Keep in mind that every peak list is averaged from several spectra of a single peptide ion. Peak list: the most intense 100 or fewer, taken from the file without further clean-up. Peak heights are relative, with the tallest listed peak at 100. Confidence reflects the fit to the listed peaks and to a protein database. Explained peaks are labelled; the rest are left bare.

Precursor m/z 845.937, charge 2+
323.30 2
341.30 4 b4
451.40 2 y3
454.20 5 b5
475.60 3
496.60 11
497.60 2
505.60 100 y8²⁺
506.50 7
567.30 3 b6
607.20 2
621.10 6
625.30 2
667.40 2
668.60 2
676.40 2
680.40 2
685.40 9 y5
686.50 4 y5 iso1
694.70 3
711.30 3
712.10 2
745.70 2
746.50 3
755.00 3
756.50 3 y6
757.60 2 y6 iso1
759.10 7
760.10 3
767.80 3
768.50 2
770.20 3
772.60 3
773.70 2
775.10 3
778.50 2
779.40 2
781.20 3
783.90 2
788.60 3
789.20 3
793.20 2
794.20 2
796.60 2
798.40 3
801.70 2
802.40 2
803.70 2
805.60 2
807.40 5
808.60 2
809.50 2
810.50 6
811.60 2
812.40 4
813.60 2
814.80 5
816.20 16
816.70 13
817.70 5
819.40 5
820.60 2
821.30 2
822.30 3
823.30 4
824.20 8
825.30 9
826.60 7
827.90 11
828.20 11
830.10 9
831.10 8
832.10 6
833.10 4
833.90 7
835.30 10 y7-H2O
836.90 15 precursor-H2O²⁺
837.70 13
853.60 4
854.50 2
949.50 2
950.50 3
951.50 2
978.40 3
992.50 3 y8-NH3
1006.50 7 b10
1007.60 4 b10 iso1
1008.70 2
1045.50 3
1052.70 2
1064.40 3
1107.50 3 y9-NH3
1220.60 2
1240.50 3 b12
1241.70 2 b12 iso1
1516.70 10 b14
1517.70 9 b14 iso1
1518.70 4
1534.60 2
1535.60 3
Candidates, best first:
- Q[Gln->pyro-Glu]ASALIDRPAPHFER, 0.99
Modifications: cyclisation to pyroglutamate on Q1
Elemental formula: C75H115N23O22
Intensity explained: 38%
Stretches of unproven order: Q1-A4, R8-P9, P11-H12, F13-E14

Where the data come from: Species: Rattus norvegicus. The fragmentation method was CID. The fragment scans are low resolution (about ±0.5 m/z).